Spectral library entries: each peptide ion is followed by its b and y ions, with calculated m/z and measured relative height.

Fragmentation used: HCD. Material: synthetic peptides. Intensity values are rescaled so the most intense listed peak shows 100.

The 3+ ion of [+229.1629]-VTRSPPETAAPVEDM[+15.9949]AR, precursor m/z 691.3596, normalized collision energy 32
175.119 18 y1+
246.156 5 y2+
293.697 16 b3++
329.239 5 b1+
337.213 24 b4++
393.191 25 y3+
417.195 35 y7++
452.713 9 y8++
498.787 34 b7++
508.218 9 y4+
549.311 15 b8++
584.830 36 b9++
620.348 100 b10++
637.261 10 y5+
700.330 14 y13++
718.409 14 b12++
736.329 7 y6+
782.930 22 b13++
833.382 43 y7+
840.444 81 b14++
904.419 9 y8+
913.961 8 b15++
949.480 5 b16++
975.456 7 y9+
1239.689 11 b10+

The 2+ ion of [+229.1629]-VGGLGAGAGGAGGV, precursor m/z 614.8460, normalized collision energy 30
118.086 43 y1+
175.108 43 y2+
232.129 55 y3+
303.166 18 y4+
329.239 14 b1+
360.188 12 y5+
386.260 4 b2+
417.209 29 y6+
443.282 10 b3+
488.246 6 y7+
545.268 10 y8+
556.366 37 b4+
613.387 41 b5+
616.305 2 y9+
673.326 2 y10+
684.424 73 b6+
741.446 100 b7+
812.483 86 b8+
869.504 47 b9+
926.526 76 b10+
997.563 61 b11+
1054.584 18 b12+
1111.606 14 b13+

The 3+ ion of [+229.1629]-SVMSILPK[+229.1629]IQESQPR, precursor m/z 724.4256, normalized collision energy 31
175.119 43 y1+
272.172 43 y2+
317.202 14 b1+
416.271 29 b2+
487.262 43 y4+
547.311 14 b3+
634.343 43 b4+
656.383 100 y9++
657.915 29 b8++
712.925 29 y10++
747.427 43 b5+
769.467 14 y11++
812.983 14 y12++
843.007 29 b11++
860.511 29 b6+
878.503 14 y13++
950.553 29 b13++

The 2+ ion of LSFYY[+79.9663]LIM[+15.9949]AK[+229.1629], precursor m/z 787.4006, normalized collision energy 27
201.123 4 b2+
348.192 9 b3+
376.276 59 y1+
447.313 65 y2+
511.255 8 b4+
594.348 100 y3+
613.808 26 y7++
687.343 36 y8++
707.432 61 y4+
730.859 3 y9++
754.285 32 b5+
820.516 54 y5+
867.369 28 b6+
980.453 13 b7+
1063.546 33 y6+
1127.488 6 b8+
1198.525 6 b9+
1226.609 8 y7+

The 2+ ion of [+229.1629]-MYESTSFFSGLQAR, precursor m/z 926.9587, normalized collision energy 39
175.119 74 y1+
246.156 15 y2+
361.211 100 b1+
374.215 9 y3+
487.299 6 y4+
524.274 41 b2+
544.320 14 y5+
631.352 12 y6+
653.317 53 b3+
740.349 23 b4+
778.421 14 y7+
841.396 21 b5+
925.489 16 y8+
928.428 40 b6+
1012.521 15 y9+
1075.497 24 b7+
1113.569 11 y10+
1200.601 28 y11+
1222.565 9 b8+
1309.597 6 b9+
1329.643 14 y12+
1366.619 11 b10+
1479.703 3 b11+
1492.707 22 y13+